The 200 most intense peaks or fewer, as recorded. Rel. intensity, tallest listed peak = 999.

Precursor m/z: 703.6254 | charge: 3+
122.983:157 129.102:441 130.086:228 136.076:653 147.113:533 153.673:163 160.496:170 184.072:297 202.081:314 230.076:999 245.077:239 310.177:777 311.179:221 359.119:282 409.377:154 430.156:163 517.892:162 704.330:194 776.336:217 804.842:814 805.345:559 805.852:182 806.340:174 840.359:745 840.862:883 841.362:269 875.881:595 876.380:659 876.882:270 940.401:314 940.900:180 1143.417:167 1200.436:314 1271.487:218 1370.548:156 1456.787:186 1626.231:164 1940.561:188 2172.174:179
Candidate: NDEAAGPQARDDDDDDVYK
Posterior probability: 0.90
Runners-up: none in contention
Elemental formula: C84H125N25O39; Monoisotopic mass: 2107.8566 Da; Error: -1.1 ppm; Cleavages seen: 7 of 18; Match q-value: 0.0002; Order not fixed by the main ion series: N1-D2, P7-V17
Annotation:
230.08,b2+
840.86,y15++ isotope
804.84,y14++
310.18,y2+
840.36,y15++
876.38,y16++ isotope
136.08,immonium Y
875.88,y16++
805.35,y14++ isotope
147.11,y1+
129.10,y1-H2O+
202.08,a2+
940.40,y17++
359.12,b3+
876.88,y16++ 2nd isotope
841.36,y15++ 2nd isotope
245.08,internal-DE
130.09,y1-NH3+
311.18,y2+ isotope
776.34,y13++
805.85,y14++ 2nd isotope
940.90,y17++ isotope
430.16,b4+

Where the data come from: Species of origin: Trichoplusia ni. Recorded for this sample: strain: High Five cells; material: purified recombinant human UBR4/KCMF1/CALM1 complex with copurified insect proteins; extract: HisTrap affinity and size-exclusion purification. Protein cleavage by trypsin. Note that the data were acquired on Orbitrap Exploris 480 with HCD fragmentation.